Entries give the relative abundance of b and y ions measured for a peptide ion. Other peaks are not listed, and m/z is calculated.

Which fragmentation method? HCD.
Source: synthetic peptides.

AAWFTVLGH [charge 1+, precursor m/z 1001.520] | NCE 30
156.077	71	y_1
213.098	94	y_2
326.182	100	y_3
329.161	68	b_3
425.251	42	y_4
476.229	30	b_4
526.298	42	y_5
577.277	44	b_5
673.367	21	y_6
676.345	24	b_6
789.429	15	b_7
846.451	13	b_8
859.446	17	y_7

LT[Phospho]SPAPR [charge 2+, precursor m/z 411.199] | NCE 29
175.119	4	y_1
220.634	54	y_4++
264.150	3	y_5++
272.172	12	y_2
295.105	6	b_2
343.209	13	y_3
440.262	100	y_4
527.294	67	y_5

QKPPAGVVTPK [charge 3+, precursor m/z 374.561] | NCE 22
147.113	6	y_1
222.644	14	y_4++
226.137	2	b_4++
244.166	62	y_2
261.655	7	b_5++
272.179	10	y_5++
290.166	2	b_6++
300.689	5	y_6++
339.700	6	b_7++
345.213	44	y_3
354.214	6	b_3
384.734	5	y_8++
389.235	2	b_8++
433.261	81	y_9++
439.758	2	b_9++
444.282	100	y_4
488.285	3	b_10++
497.308	11	y_10++
522.303	4	b_5
543.350	16	y_5
579.325	12	b_6
600.372	93	y_6
671.409	15	y_7
678.393	5	b_7
768.461	12	y_8
865.514	15	y_9

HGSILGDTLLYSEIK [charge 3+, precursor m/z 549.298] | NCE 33
147.113	31	y_1
195.088	18	b_2
254.648	4	b_5++
260.197	47	y_2
282.120	17	b_3
283.158	2	b_6++
320.171	2	y_5++
340.672	1	b_7++
376.713	3	y_6++
389.239	10	y_3
391.196	12	b_8++
395.204	54	b_4
476.271	50	y_4
508.288	45	b_5
565.309	21	b_6
639.335	100	y_5
680.336	48	b_7
752.419	83	y_6
781.384	46	b_8
865.503	14	y_7
894.468	20	b_9
966.551	3	y_8
1007.552	4	b_10

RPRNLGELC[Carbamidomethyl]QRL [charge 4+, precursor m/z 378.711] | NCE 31
132.102	4	y_1
262.656	8	b_4++
288.203	8	y_2
288.650	2	y_4++
319.198	5	b_5++
347.709	35	b_6++
412.230	100	b_7++
416.262	41	y_3
468.772	15	b_8++
548.788	2	b_9++
576.292	31	y_4
689.376	2	y_5
694.411	2	b_6
823.453	2	b_7

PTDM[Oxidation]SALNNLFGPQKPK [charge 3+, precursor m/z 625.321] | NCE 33
147.113	16	y_1
199.108	11	b_2
244.166	48	y_2
299.190	10	y_5++
314.135	10	b_3
327.700	10	y_6++
372.261	20	y_3
401.235	12	y_7++
461.170	14	b_4
500.319	4	y_4
548.202	12	b_5
571.819	3	y_10++
597.372	31	y_5
619.239	37	b_6
654.393	87	y_6
707.396	4	y_13++
732.323	27	b_7
780.914	3	y_14++
801.462	100	y_7
838.427	6	y_15++
846.366	27	b_8
914.546	12	y_8
960.409	32	b_9
1028.589	5	y_9
1073.493	8	b_10
1142.632	5	y_10

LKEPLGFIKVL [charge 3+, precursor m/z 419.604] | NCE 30
132.102	26	y_1
186.118	3	b_3++
231.170	11	y_2
234.644	7	b_4++
236.678	2	y_4++
242.186	100	b_2
291.186	2	b_5++
310.213	13	y_5++
359.265	64	y_3
371.229	42	b_3
443.792	2	y_8++
468.282	48	b_4
472.349	48	y_4
563.355	4	b_10++
572.360	6	y_10++
581.366	5	b_5
619.418	8	y_5
638.387	12	b_6
676.439	34	y_6
785.456	10	b_7
886.576	4	y_8
898.540	3	b_8

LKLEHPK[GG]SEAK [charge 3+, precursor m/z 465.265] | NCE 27
147.113	8	y_1
218.150	8	y_2
242.186	9	b_2
311.190	7	b_5++
355.270	2	b_3
387.211	34	y_6++
434.225	3	y_4
455.741	15	y_7++
520.262	8	y_8++
576.804	100	y_9++
588.822	5	b_9++
621.372	14	b_5
624.341	5	b_10++
640.852	44	y_10++
773.415	28	y_6
910.474	3	y_7

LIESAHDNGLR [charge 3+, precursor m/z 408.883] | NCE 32
175.119	26	y_1
227.175	9	b_2
288.203	2	y_2
345.224	9	y_3
356.180	100	y_6++
391.699	25	y_7++
435.215	30	y_8++
459.267	49	y_4
499.736	32	y_9++
556.278	14	y_10++
574.294	81	y_5
711.353	33	y_6
782.390	17	y_7
869.422	21	y_8
998.465	6	y_9

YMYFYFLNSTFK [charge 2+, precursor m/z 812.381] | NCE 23
147.113	8	y_1
294.181	11	y_2
295.111	91	b_2
395.229	10	y_3
458.174	57	b_3
482.261	15	y_4
596.304	28	y_5
605.243	24	b_4
665.329	32	y_10++
709.388	29	y_6
730.850	5	y_11++
768.306	14	b_5
856.456	66	y_7
915.375	11	b_6
1019.520	100	y_8
1028.459	8	b_7
1142.502	3	b_8
1166.588	71	y_9
1329.651	86	y_10
1460.692	6	y_11

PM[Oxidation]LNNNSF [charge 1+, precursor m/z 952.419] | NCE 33
245.095	100	b_2
358.180	33	b_3
472.222	33	b_4
586.265	21	b_5
700.308	15	b_6
708.331	6	y_6
787.340	9	b_7

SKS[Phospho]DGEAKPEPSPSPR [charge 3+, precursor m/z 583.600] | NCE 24
216.134	57	b_2
320.674	38	y_6++
383.133	3	b_3
433.722	87	y_8++
442.181	10	b_8++
456.257	17	y_4
497.769	12	y_9++
498.160	10	b_4
533.288	38	y_10++
543.289	4	y_5
555.229	65	b_10++
597.809	5	y_11++
626.320	43	y_12++
640.341	100	y_6
647.272	11	b_12++
683.833	30	y_13++
684.224	14	b_6
755.261	19	b_7
767.333	93	y_14++
769.384	5	y_7
866.437	54	y_8
883.356	41	b_8
1109.451	11	b_10